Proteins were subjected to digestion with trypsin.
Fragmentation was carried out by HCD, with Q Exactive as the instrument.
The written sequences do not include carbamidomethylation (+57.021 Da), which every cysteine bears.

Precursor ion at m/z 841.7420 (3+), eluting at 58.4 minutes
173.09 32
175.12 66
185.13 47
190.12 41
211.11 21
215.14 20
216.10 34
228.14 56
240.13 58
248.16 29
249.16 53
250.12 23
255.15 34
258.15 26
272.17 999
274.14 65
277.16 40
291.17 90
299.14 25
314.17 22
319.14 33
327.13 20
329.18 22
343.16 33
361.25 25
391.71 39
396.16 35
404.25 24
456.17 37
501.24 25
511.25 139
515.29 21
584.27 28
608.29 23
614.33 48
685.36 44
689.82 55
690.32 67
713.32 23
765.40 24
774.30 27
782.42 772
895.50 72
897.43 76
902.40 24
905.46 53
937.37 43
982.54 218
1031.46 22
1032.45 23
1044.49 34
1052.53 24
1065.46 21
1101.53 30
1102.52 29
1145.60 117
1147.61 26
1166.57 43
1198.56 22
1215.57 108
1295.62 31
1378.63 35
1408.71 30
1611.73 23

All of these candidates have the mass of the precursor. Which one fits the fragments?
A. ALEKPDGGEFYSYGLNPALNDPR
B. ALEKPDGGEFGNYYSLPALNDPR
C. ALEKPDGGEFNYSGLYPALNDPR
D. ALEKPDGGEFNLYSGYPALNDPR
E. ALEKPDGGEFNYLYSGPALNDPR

B, which is ALEKPDGGEFGNYYSLPALNDPR.

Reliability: 0.99
Fragment ions:
  175.12 y1
  272.17 y2
  501.24 y4
  614.33 y5
  685.36 y6
  782.42 y7
  391.71 y7 2+
  895.50 y8
  982.54 y9
  1145.60 y10
  185.13 b2
  314.17 b3
  897.43 b9
  1101.53 b11
  1215.57 b12
  608.29 b12 2+
  1378.63 b13
  689.82 b13 2+
  255.15 y2-NH3
  228.14 int(LN)
  240.13 int(EK-H2O)
  258.15 int(EK)
  299.14 int(YY-CO)
  319.14 int(FGN)
  327.13 int(YY)
  343.16 int(LND)
  456.17 int(PDGGE)
  511.25 int(PALND)
  690.32 b13 2+ isotope